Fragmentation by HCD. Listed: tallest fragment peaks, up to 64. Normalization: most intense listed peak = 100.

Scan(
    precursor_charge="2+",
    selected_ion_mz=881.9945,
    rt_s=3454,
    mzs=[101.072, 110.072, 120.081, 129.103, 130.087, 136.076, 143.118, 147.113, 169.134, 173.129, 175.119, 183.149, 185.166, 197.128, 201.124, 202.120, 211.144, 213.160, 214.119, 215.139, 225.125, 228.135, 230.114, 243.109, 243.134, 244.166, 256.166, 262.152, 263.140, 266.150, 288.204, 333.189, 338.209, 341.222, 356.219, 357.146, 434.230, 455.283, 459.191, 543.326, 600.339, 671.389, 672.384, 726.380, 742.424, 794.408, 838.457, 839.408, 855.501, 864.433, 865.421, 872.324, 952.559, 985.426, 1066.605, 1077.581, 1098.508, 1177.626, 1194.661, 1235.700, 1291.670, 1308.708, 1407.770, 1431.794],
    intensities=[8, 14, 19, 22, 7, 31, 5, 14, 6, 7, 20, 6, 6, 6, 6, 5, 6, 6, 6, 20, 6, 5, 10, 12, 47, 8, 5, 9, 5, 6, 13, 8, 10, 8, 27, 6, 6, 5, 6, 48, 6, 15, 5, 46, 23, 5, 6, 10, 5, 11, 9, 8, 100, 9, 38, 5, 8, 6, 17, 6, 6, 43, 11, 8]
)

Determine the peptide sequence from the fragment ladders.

From precursor m/z 881.9945 and charge 2+, the neutral mass comes to 1761.974 Da.

The y series is read from the C-terminus and starts from water plus a proton (19.018):
y1 175.119: +156.101 = R
y2 262.152: +87.033 = S
y3 333.189: +71.037 = A
y5 543.326: +210.137 = a gap that fits L/I + P (order open)
y6 671.389: +128.063 = Q
y7 742.424: +71.035 = A
y8 855.501: +113.077 = L/I
y9 952.559: +97.058 = P
y10 1066.605: +114.046 = N
y11 1194.661: +128.056 = Q
y12 1308.708: +114.047 = N
y13 1407.770: +99.062 = V
Delta mass, final y ion to intact peptide (MH+): 355.21 = residues not identified by this step

b ions, from the N-terminus, starting at a proton (1.007):
b2 243.134: +242.127 = a gap that fits E + L/I, or K + N (order open)
b3 356.219: +113.085 = L/I
b4 455.283: +99.064 = V

Partial sequence: [242.127 Da]LVNQNPLAQ[210.137 Da]ASR. Any L could be I.

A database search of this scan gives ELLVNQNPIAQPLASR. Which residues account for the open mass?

EL accounts for the 242.127 gap (calc. 242.127).
PL accounts for the 210.137 gap (calc. 210.137).
The whole peptide comes to 1761.974 Da, against 1761.974 measured.

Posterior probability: 99%
Labelled peaks: 101.072 -> Imm-Q, 175.119 -> y1, 183.149 -> int(PI-CO), 185.166 -> int(LV-CO), 211.144 -> int(PI), 213.160 -> int(LV), 214.119 -> int(VN), 215.139 -> a2, 225.125 -> b2-H2O, 243.109 -> int(NQ), 243.134 -> b2, 262.152 -> y2, 333.189 -> y3, 338.209 -> b3-H2O, 356.219 -> b3, 455.283 -> b4, 543.326 -> y5, 671.389 -> y6, 742.424 -> y7, 794.408 -> b7-NH3, 855.501 -> y8, 952.559 -> y9, 1066.605 -> y10, 1177.626 -> y11-NH3, 1194.661 -> y11, 1291.670 -> y12-NH3, 1308.708 -> y12, 1407.770 -> y13